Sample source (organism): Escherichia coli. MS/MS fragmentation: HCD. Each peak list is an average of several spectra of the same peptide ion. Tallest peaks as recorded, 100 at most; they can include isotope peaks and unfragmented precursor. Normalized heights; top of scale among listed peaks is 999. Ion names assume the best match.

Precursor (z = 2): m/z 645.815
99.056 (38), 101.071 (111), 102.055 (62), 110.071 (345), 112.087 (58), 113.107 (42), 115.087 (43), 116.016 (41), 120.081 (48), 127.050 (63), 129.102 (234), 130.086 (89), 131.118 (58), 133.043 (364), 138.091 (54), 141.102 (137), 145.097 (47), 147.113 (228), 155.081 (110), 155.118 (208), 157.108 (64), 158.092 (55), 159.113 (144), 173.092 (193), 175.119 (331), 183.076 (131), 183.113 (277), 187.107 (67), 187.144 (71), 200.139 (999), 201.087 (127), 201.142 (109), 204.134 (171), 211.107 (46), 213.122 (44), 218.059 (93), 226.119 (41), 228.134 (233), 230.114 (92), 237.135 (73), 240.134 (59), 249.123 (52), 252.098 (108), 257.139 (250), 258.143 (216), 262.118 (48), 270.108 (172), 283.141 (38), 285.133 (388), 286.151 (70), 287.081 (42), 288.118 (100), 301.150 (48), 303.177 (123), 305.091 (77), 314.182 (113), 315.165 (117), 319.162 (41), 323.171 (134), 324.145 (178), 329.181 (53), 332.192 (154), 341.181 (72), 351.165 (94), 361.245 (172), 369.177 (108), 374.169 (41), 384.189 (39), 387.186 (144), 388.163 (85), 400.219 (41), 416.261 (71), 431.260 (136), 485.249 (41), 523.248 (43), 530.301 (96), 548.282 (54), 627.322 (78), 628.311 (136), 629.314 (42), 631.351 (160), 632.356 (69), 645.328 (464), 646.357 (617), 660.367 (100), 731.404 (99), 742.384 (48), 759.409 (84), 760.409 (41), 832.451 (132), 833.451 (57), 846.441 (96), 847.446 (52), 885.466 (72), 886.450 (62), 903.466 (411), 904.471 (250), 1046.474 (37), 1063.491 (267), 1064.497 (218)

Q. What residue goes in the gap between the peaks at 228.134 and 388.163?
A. The gap equals 160.029 and corresponds to cysteine (C) with carbamidomethylation, which has a residue mass of 160.031.

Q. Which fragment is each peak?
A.
* 175.119 = y1 +R
* 303.177 = y2 +Q
* 416.261 = y3 +L
* 530.301 = y4 +N
* 631.351 = y5 +T
* 759.409 = y6 +Q
* 846.441 = y7 +S
* 903.466 = y8 +G
* 1063.491 = y9 +C[Carbamidomethyl]
* 228.134 = b2 +NL
* 388.163 = b3 +C[Carbamidomethyl]
* 157.108 = y1-H2O
* 158.092 = y1-NH3
* 286.151 = y2-NH3
* 742.384 = y6-NH3
* 1046.474 = y9-NH3
* 523.248 = y9-H2O++
* 211.107 = b2-NH3
* 200.139 = a2
* 287.081 = internal C[Carbamidomethyl]GS-H2O
* 305.091 = internal C[Carbamidomethyl]GS
* 329.181 = internal TNL
* 374.169 = internal GSQT
* 101.071 = immonium Q
* 112.087 = immonium R-NH3
* 133.043 = immonium C(cam)
* 201.142 = a2 isotope
* 632.356 = y5 isotope
* 760.409 = y6 isotope
* 847.446 = y7 isotope
* 904.471 = y8 isotope
* 1064.497 = y9 isotope

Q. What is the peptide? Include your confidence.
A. NLC[Carbamidomethyl]GSQTNLQR, secure

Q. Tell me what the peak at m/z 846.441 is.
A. The ion observed at m/z 846.441 is y7. It represents the last 7 residues (SQTNLQR), charge 1+.